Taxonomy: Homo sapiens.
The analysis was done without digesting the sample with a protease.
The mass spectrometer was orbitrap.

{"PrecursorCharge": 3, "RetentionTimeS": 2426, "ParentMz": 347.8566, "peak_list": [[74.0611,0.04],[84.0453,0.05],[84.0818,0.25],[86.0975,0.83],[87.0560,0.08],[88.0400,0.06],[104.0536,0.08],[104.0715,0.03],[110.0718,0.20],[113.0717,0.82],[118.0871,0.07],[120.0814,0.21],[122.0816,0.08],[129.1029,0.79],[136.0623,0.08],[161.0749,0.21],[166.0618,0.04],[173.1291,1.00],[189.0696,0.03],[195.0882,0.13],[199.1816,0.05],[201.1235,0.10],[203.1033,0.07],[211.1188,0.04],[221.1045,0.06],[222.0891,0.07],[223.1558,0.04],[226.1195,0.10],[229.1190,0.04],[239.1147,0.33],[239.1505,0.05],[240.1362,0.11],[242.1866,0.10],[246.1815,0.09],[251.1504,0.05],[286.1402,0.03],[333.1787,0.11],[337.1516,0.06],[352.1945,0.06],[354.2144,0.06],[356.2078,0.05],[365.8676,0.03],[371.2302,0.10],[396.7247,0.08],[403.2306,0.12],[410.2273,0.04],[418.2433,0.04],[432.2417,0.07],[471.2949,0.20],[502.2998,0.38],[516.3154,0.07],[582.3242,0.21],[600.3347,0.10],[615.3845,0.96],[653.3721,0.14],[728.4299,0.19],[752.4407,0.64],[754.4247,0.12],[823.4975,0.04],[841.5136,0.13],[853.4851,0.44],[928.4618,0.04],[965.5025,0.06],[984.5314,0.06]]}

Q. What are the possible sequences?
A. GMTHIVREV (0.99)

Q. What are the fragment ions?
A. 74.0611 is imm(T) | 84.0453 is imm(E-18) | 86.0975 is imm(L/I) | 104.0536 is imm(M) | 110.0718 is imm(H) | 118.0871 is y_1 | 161.0749 is a_2 | 189.0696 is b_2 | 229.1190 is y_2-18 | 403.2306 is y_3 | 418.2433 is y_7-18^2 | 502.2998 is y_4 | 615.3845 is y_5 | 752.4407 is y_6 | 853.4851 is y_7 | 984.5314 is y_8

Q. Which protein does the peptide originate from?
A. Large ribosomal subunit protein uL3 (RPL3, P39023), residues 52 to 60.

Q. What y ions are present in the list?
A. y1, y3, y4, y5, y6, y7 and y8.

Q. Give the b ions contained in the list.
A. b2.